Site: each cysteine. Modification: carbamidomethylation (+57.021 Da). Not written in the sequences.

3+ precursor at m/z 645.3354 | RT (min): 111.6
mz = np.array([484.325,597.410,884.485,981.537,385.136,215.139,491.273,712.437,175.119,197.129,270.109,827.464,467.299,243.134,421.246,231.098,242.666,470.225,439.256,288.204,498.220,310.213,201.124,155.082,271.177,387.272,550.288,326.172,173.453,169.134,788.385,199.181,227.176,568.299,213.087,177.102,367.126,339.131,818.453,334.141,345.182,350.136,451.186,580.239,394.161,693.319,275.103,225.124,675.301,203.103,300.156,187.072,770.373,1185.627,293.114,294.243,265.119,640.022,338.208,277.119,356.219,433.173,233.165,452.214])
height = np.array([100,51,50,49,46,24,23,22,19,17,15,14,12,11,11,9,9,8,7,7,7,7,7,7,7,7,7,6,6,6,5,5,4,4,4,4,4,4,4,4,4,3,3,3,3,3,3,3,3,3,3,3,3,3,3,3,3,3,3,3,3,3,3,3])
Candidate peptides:
1. ELLTEYGFPGDDIPVIR (99%)
Mods: none; Matched intensity: 86%; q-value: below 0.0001; Species: Fusobacterium nucleatum; Observed mass: 1932.984 Da
What each peak is: PG internal at 155.08; PV-CO internal at 169.13; y1 at 175.12; PV internal at 197.13; LL-CO internal at 199.18; TE-CO internal at 203.10; TE-H2O internal at 213.09; a2 at 215.14; b2-H2O at 225.12; LL internal at 227.18; TE internal at 231.10; y4 2+ at 242.67; b2 at 243.13; EY-CO internal at 265.12; PGD internal at 270.11; y2-NH3 at 271.18; EY-H2O internal at 275.10; y2 at 288.20; EY internal at 293.11; IPV internal at 310.21; DIP internal at 326.17; b3-H2O at 338.21; EYG internal at 350.14; b3 at 356.22; PGDD internal at 385.14; y3 at 387.27; TEY internal at 394.16; b4-H2O at 439.26; TEYG internal at 451.19; y4-NH3 at 467.30; y4 at 484.33; y9 2+ at 491.27; PGDDI internal at 498.22; b5-H2O at 568.30; y5 at 597.41; y6 at 712.44; b7-H2O at 788.39; y7 at 827.46; y8 at 884.49; y9 at 981.54; y11 at 1185.63

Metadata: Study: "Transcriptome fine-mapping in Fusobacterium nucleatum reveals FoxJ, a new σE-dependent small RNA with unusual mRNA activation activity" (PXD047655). The sample analysed here came from Fusobacterium nucleatum subsp. nucleatum ATCC 23726. The sample: strain: ATCC 23726; material: cells; genome: NZ_CP028109.1. Proteolytic enzyme: trypsin. Data were collected with HCD fragmentation on Orbitrap Fusion.